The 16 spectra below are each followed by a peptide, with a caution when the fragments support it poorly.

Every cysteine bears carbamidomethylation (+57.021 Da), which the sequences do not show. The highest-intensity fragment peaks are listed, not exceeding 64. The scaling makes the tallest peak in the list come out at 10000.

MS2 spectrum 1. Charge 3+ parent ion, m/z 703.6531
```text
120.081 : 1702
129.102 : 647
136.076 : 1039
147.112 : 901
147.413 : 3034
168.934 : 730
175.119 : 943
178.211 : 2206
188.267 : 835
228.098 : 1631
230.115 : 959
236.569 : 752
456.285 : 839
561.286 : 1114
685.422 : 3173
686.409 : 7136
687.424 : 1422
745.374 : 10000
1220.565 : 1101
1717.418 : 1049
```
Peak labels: 147.112 [y1] | 561.286 [y5] | 745.374 [y7] | 1220.565 [y11] | 228.098 [b2] | 129.102 [y1-H2O] | 120.081 [F immonium]
Interpretation: (ac)-ANFGDENVSQLM(ox)PSLGDEK, 0.90

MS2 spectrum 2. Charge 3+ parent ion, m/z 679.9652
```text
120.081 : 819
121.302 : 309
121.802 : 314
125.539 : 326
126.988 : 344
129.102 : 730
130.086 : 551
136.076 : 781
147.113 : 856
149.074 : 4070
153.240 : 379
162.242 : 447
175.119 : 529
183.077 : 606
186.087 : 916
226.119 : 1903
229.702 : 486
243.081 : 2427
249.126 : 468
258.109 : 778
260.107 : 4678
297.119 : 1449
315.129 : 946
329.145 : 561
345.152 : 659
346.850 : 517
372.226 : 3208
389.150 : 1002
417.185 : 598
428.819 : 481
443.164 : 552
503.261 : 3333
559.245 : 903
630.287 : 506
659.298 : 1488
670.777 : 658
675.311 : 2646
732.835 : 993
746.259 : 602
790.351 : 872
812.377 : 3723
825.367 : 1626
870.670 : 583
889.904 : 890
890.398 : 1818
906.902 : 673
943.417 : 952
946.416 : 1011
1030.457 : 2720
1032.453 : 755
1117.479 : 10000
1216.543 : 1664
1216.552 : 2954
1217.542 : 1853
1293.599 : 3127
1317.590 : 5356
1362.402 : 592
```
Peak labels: 147.113 [y1] | 372.226 [y3] | 503.261 [y4] | 675.311 [y6] | 812.377 [y7] | 943.417 [y8] | 1030.457 [y9] | 1117.479 [y10] | 559.245 [y10++] | 1216.543 [y11] | 1317.590 [y12] | 659.298 [y12++] | 732.835 [y13++] | 825.367 [y15++] | 889.904 [y16++] | 260.107 [b2] | 389.150 [b3] | 129.102 [y1-H2O] | 130.086 [y1-NH3] | 243.081 [b2-NH3] | 443.164 [b4-NH3] | 186.087 [int. AN] | 226.119 [int. PQ] | 249.126 [int. FT] | 258.109 [int. QE] | 297.119 [int. EAN-H2O] | 315.129 [int. EAN] | 329.145 [int. QEA] | 120.081 [F immonium] | 1217.542 [y11 iso1]
Interpretation: MQEANFTVSSMHGDMPQK, 0.99

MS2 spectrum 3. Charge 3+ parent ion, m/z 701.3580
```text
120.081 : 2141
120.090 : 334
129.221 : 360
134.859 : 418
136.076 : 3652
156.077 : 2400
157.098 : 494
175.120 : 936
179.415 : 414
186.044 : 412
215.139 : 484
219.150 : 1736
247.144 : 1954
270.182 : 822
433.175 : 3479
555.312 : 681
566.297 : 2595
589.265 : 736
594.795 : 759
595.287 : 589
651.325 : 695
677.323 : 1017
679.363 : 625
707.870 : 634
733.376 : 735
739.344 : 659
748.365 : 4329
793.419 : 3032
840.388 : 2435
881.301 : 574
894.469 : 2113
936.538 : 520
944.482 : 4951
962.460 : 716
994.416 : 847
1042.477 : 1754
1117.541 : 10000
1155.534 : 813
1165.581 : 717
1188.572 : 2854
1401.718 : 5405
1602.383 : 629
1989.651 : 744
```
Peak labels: 175.120 [y1] | 566.297 [y4] | 793.419 [y6] | 894.469 [y7] | 677.323 [b6] | 748.365 [b7] | 944.482 [b9] | 136.076 [Y immonium]
Interpretation: (pyro)-QLESVHAPVYTTNLEYVR, 0.90

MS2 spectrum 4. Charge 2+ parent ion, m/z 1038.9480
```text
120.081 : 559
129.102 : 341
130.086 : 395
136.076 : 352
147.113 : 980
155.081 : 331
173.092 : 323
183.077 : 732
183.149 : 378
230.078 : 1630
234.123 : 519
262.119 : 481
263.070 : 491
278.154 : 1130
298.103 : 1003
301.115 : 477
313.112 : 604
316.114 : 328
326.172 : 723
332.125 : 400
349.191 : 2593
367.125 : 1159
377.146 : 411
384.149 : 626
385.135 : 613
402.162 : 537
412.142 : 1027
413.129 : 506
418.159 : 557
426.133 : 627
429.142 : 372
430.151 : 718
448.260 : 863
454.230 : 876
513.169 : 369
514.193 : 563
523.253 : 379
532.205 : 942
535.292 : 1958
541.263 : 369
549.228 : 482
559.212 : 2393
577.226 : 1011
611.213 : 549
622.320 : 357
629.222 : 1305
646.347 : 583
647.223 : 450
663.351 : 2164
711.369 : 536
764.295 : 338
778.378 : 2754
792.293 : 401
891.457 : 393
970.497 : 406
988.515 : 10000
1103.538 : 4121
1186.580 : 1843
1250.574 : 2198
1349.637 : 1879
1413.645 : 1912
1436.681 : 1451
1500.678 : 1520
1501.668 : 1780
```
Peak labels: 147.113 [y1] | 278.154 [y2] | 349.191 [y3] | 448.260 [y4] | 535.292 [y5] | 663.351 [y6] | 778.378 [y7] | 891.457 [y8] | 988.515 [y9] | 1103.538 [y10] | 1250.574 [y11] | 1413.645 [y12] | 1500.678 [y13] | 316.114 [b3] | 577.226 [b5] | 129.102 [y1-H2O] | 130.086 [y1-NH3] | 970.497 [y9-H2O] | 1186.580 [y11-CH4SO] | 1349.637 [y12-CH4SO] | 1436.681 [y13-CH4SO] | 183.077 [b2-H2O] | 298.103 [b3-H2O] | 413.129 [b4-NH3] | 559.212 [b5-H2O] | 173.092 [a2] | 549.228 [a5] | 230.078 [int. DN] | 234.123 [int. NF-CO] | 262.119 [int. NF] | 263.070 [int. M(ox)D] | 301.115 [int. ADN] | 326.172 [int. DPI] | 377.146 [int. DNF] | 426.133 [int. YM(ox)D] | 454.230 [int. PIDQ] | 513.169 [int. SYM(ox)D] | 541.263 [int. PIDQS] | 120.081 [F immonium] | 136.076 [Y immonium]
Interpretation: EADNFSYM(ox)DPIDQSVAMK, 0.99

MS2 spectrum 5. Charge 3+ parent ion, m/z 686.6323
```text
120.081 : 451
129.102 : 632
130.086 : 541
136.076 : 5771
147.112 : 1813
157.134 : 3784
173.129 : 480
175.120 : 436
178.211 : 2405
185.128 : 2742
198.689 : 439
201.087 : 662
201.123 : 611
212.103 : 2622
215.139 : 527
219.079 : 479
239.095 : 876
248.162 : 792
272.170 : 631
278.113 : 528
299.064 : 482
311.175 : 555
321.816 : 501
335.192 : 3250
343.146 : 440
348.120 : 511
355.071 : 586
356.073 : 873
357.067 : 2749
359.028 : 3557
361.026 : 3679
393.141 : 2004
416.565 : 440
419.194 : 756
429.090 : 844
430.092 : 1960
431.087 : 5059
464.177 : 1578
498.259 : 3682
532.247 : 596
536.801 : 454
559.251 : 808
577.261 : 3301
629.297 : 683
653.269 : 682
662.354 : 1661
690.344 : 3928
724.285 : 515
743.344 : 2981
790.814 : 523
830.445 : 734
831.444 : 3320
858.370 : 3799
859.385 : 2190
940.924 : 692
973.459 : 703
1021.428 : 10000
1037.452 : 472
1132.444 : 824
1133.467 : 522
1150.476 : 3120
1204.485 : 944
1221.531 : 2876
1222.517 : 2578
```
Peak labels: 147.112 [y1] | 248.162 [y2] | 335.192 [y3] | 498.259 [y4] | 629.297 [y5] | 743.344 [y6] | 858.370 [y7] | 1021.428 [y8] | 1150.476 [y9] | 1221.531 [y10] | 185.128 [b2] | 577.261 [b6] | 690.344 [b7] | 1037.452 [b10] | 129.102 [y1-H2O] | 130.086 [y1-NH3] | 1132.444 [y9-H2O] | 1133.467 [y9-NH3] | 1204.485 [y10-NH3] | 559.251 [b6-H2O] | 973.459 [b10-CH4SO] | 157.134 [a2] | 662.354 [a7] | 201.087 [int. AE] | 219.079 [int. M(ox)A] | 278.113 [int. GGY] | 348.120 [int. M(ox)AE] | 393.141 [int. YDN] | 136.076 [Y immonium]
Interpretation: LAGGYDLM(ox)AEYDNMYSTK, 0.99

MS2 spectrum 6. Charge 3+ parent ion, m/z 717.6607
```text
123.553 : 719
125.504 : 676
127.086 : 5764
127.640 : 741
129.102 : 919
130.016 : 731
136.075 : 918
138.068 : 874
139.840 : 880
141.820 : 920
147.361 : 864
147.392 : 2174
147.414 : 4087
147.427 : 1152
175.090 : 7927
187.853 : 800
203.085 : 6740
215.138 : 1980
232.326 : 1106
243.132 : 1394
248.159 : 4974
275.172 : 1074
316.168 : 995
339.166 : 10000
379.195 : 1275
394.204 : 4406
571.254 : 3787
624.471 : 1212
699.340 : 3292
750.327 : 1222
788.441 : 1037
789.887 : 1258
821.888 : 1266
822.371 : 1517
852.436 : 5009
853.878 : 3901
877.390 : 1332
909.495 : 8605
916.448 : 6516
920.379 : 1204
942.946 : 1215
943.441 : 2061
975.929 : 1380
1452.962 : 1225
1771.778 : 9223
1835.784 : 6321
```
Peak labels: 275.172 [y2] | 916.448 [y7] | 853.878 [y14++] | 1835.784 [y15] | 203.085 [b2] | 316.168 [b3] | 129.102 [y1-H2O] | 852.436 [y7-CH4SO] | 821.888 [y14-CH4SO++] | 175.090 [a2] | 136.075 [Y immonium]
Interpretation: AMIESSYSTHQPLM(ox)HM(ox)QK, 0.90

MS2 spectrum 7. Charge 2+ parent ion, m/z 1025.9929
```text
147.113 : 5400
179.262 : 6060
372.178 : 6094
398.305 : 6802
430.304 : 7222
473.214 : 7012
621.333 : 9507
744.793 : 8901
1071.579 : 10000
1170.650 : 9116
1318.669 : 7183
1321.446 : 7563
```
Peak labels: 147.113 [y1] | 430.304 [y4] | 1071.579 [y9] | 1170.650 [y10] | 372.178 [b3]
Interpretation: IEEM(ox)NTM(ox)VQQQQEAVIK, 0.90

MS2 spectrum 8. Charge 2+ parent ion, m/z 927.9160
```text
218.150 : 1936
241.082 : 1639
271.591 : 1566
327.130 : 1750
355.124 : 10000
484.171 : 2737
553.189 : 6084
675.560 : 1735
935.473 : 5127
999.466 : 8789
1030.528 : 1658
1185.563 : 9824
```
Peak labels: 218.150 [y2] | 999.466 [y9] | 1185.563 [y11] | 355.124 [b3] | 484.171 [b4] | 935.473 [y9-CH4SO] | 553.189 [b5-H2O] | 327.130 [a3]
Interpretation: (pyro)-QNEESVSVGEVM(ox)AMFAK, 0.60; or (pyro)-QNEESVSVGEVMAM(ox)FAK, 0.30
The doubt is over which residue is modified.

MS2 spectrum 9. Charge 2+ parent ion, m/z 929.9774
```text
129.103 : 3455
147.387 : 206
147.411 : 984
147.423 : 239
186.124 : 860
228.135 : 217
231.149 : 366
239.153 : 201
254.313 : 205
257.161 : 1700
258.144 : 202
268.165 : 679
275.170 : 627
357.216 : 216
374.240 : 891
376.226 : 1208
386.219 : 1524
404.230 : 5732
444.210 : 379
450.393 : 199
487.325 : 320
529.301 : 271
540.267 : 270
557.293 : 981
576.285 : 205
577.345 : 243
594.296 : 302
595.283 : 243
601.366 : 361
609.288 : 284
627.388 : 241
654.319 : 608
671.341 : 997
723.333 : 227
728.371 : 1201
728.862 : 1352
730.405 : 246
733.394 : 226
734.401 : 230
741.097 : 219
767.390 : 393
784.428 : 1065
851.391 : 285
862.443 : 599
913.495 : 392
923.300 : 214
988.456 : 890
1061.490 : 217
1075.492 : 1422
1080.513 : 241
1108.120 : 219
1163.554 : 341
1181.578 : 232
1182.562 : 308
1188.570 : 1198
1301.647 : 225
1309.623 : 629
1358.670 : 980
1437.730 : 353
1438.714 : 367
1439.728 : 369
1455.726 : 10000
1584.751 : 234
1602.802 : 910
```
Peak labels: 275.170 [y2] | 376.226 [y3] | 594.296 [y5] | 723.333 [y6] | 851.391 [y7] | 988.456 [y8] | 1075.492 [y9] | 1188.570 [y10] | 1301.647 [y11] | 1358.670 [y12] | 1455.726 [y13] | 728.371 [y13++] | 1602.802 [y14] | 257.161 [b3] | 404.230 [b4] | 129.103 [y1-H2O] | 258.144 [y2-NH3] | 576.285 [y5-H2O] | 1437.730 [y13-H2O] | 1438.714 [y13-NH3] | 239.153 [b3-H2O] | 386.219 [b4-H2O] | 186.124 [int. GK] | 268.165 [int. PGL] | 1439.728 [y13-NH3 iso1]
Interpretation: AGKFPGLLSHQESMTQK, 0.99

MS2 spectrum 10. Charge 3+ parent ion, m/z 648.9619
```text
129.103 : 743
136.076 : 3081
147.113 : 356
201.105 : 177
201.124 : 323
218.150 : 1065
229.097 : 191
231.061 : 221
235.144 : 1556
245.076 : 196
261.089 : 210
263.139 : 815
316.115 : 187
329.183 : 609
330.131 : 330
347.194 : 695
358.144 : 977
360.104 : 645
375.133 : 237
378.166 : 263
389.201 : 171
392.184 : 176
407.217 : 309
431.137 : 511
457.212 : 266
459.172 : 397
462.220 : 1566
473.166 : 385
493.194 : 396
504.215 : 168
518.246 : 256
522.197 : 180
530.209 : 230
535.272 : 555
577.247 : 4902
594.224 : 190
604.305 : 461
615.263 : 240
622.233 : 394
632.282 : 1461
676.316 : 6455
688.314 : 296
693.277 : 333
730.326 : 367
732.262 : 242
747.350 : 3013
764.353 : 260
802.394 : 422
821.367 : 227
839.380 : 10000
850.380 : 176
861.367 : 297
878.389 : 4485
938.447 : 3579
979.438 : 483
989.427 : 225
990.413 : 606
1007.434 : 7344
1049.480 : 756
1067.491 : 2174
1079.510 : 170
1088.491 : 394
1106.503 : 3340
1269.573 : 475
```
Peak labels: 147.113 [y1] | 218.150 [y2] | 347.194 [y3] | 462.220 [y4] | 577.247 [y5] | 676.316 [y6] | 839.380 [y7] | 938.447 [y8] | 1067.491 [y9] | 535.272 [b4] | 747.350 [b6] | 878.389 [b7] | 1007.434 [b8] | 504.215 [b8++] | 1106.503 [b9] | 1269.573 [b10] | 129.103 [y1-H2O] | 201.124 [y2-NH3] | 329.183 [y3-H2O] | 821.367 [y7-H2O] | 1049.480 [y9-H2O] | 389.201 [b3-H2O] | 518.246 [b4-NH3] | 632.282 [b5-H2O] | 730.326 [b6-NH3] | 861.367 [b7-NH3] | 989.427 [b8-H2O] | 990.413 [b8-NH3] | 1088.491 [b9-H2O] | 979.438 [a8] | 231.061 [int. DD] | 235.144 [int. VY-CO] | 245.076 [int. DE] | 261.089 [int. ME] | 263.139 [int. VY] | 316.115 [int. DEA] | 330.131 [int. VDD] | 358.144 [int. PME] | 360.104 [int. DDE] | 375.133 [int. MQD] | 378.166 [int. YVD] | 392.184 [int. EVY] | 457.212 [int. PMEV] | 459.172 [int. VDDE] | 493.194 [int. YVDD] | 136.076 [Y immonium]
Interpretation: KFMQDPMEVYVDDEAK, 0.99

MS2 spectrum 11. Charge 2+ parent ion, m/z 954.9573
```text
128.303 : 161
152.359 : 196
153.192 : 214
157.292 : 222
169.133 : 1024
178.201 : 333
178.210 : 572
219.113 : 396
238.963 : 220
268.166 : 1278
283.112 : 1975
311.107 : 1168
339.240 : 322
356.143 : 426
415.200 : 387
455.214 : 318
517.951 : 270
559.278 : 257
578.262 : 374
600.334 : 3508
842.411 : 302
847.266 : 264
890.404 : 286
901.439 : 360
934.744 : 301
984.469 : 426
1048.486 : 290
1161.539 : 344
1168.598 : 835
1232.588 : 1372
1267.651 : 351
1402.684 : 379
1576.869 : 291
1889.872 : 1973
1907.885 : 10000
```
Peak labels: 600.334 [y5] | 901.439 [y8] | 1161.539 [y10] | 1232.588 [y11] | 1402.684 [y13] | 311.107 [b2] | 578.262 [b5] | 1267.651 [y12-CH4SO] | 283.112 [a2] | 268.166 [int. PVA]
Interpretation: M(ox)YPVAVAIM(ox)GEDPNLEK, 0.90

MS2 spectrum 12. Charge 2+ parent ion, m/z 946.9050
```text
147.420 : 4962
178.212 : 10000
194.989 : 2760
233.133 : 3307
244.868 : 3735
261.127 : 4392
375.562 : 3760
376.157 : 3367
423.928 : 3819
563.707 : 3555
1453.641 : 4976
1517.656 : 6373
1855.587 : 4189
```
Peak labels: 1517.656 [y13] | 261.127 [b2] | 376.157 [b3] | 233.133 [a2]
Interpretation: M(ox)LDPDDLQNTAM(ox)PDER, 0.60

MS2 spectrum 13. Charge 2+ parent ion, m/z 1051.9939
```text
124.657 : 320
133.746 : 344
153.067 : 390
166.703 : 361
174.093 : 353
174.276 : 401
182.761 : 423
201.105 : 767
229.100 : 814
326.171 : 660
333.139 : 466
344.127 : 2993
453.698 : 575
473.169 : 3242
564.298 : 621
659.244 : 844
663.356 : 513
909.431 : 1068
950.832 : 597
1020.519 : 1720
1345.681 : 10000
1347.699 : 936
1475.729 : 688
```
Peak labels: 564.298 [y5] | 1020.519 [y9] | 1345.681 [y12] | 909.431 [y16++] | 201.105 [int. PM-CO] | 229.100 [int. PM] | 326.171 [int. PEV] | 344.127 [int. PMD] | 473.169 [int. PMDE]
Interpretation: ADVPMDEPEVVEEVTSTQK, 0.90

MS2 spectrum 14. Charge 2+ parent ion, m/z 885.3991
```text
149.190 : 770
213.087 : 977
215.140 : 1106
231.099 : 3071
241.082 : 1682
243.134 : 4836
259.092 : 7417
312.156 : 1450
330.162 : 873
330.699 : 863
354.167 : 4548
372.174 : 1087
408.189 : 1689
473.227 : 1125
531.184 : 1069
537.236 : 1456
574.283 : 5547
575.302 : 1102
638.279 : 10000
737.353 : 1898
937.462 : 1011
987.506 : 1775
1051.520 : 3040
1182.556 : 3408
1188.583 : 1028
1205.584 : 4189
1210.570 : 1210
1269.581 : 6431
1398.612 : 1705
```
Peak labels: 408.189 [y3] | 537.236 [y4] | 638.279 [y5] | 737.353 [y6] | 937.462 [y8] | 1051.520 [y9] | 1182.556 [y10] | 1269.581 [y11] | 1398.612 [y12] | 259.092 [b2] | 372.174 [b3] | 574.283 [y5-CH4SO] | 987.506 [y9-CH4SO] | 1205.584 [y11-CH4SO] | 241.082 [b2-H2O] | 354.167 [b3-H2O] | 231.099 [a2] | 215.140 [int. EL-CO] | 243.134 [int. EL]
Interpretation: EELESMNSLVTENM(ox)K, 0.99

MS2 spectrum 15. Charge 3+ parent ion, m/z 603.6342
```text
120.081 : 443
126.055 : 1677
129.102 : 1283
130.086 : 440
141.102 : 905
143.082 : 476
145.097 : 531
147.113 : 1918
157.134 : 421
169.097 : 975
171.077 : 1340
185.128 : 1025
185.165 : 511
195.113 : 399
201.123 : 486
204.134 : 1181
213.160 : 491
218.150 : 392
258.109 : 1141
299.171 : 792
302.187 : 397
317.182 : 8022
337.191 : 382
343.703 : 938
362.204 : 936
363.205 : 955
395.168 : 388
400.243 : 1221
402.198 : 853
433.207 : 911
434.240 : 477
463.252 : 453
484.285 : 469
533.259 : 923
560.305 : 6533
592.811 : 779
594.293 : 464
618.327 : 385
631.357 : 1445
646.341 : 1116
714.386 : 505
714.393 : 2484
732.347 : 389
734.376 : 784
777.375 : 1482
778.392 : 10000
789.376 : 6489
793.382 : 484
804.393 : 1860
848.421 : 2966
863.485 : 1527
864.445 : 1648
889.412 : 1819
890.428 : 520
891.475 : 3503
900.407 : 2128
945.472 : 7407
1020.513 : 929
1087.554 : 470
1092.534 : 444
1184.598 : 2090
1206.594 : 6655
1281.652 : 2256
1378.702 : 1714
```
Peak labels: 147.113 [y1] | 533.259 [y4] | 646.341 [y5] | 777.375 [y6] | 848.421 [y7] | 945.472 [y8] | 1087.554 [y10] | 1184.598 [y11] | 592.811 [y11++] | 1281.652 [y12] | 1378.702 [y13] | 793.382 [b10] | 129.102 [y1-H2O] | 130.086 [y1-NH3] | 363.205 [int. APPP] | 434.240 [int. PPPAA]
Interpretation: GGSTGAPPPAAPAMIEQEK, 0.99
Further peaks fit a co-eluting peptide: VIRDFM(ox)IQGGDPTGTGK (3+, m/z 603.31): 204.134 [y2] | 213.160 [b2] | 362.204 [y4] | 463.252 [y5] | 484.285 [b4] | 560.305 [y6] | 631.357 [b5] | 778.392 [b6] | 789.376 [y9] | 891.475 [b7]

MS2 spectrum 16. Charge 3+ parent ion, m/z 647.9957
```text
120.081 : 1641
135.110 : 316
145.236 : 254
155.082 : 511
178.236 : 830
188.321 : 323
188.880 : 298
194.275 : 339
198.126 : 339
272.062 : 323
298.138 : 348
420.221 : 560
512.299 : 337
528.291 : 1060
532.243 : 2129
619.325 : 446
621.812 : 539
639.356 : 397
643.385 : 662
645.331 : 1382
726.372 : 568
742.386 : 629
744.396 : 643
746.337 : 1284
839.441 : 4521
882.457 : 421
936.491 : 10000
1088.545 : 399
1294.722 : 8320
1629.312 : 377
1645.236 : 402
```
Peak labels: 528.291 [y4] | 742.386 [y6] | 839.441 [y7] | 420.221 [y7++] | 936.491 [y8] | 746.337 [b6] | 120.081 [F immonium]
Interpretation: IEQLM(ox)DLFPPVDQPQR, 0.90

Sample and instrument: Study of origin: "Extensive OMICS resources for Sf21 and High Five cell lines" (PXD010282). The study's record names Spodoptera frugiperda and Trichoplusia ni. enzyme=trypsin. Where isotope peaks gave a fragment's charge, it was converted to its singly charged m/z.